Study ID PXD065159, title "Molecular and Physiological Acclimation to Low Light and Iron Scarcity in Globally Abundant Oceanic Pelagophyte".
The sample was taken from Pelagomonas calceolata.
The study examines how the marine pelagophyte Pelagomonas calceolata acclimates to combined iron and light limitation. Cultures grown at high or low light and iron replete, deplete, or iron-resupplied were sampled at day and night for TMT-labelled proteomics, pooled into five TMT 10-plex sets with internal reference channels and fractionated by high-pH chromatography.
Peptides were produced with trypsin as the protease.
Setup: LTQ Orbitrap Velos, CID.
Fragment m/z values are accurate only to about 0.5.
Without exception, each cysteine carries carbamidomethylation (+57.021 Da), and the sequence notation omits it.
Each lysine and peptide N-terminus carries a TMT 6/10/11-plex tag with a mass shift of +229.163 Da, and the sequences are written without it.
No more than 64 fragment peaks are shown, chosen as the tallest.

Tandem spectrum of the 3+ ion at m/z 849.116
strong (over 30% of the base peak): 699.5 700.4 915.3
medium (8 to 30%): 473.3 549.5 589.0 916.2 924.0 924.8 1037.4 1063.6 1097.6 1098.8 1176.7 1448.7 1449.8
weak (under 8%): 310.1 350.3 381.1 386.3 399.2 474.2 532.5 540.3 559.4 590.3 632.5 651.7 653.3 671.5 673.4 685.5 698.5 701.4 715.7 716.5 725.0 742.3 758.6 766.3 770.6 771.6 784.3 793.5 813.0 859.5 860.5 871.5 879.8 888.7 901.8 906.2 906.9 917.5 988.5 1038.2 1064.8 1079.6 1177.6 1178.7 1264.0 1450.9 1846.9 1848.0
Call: SLENWGFLSGQPETAPEPK 0.99
Modifications: only the fixed ones; Molecular formula: C110[13C]8H179N25[15N]2O35; Matched intensity: 76%; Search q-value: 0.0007; From protein: HTH OST-type domain-containing protein (PCAL00307_LOCUS3909, A0A7S3ZN35); Residues: 389-407; Species: Pelagomonas calceolata; Observed mass: 2544.326 Da; Order not fixed by the main ion series: S1-E3, G6-F7, G10-Q11, P12-E13, P16-E17, P18-K19
Assignments: y4++ (350.3); y2 (473.3); y2 iso1 (474.2); y8++ (549.5); b3 (559.4); b8++ (589.0); b9++ (632.5); b4 (673.4); y11++ (685.5); y4 (699.5); y4 iso1 (700.4); b11++ (725.0); y5 (770.6); y5 iso1 (771.6); b5 (859.5); b5 iso1 (860.5); y6 (871.5); b15-H2O++ (915.3); b15++ (924.0); b17++ (1037.4); b7 (1063.6); y8-H2O (1079.6); y8 (1097.6); y8 iso1 (1098.8); b8 (1176.7); b8 iso1 (1177.6); b11 (1448.7); b11 iso1 (1449.8); b15 (1846.9); b15 iso1 (1848.0)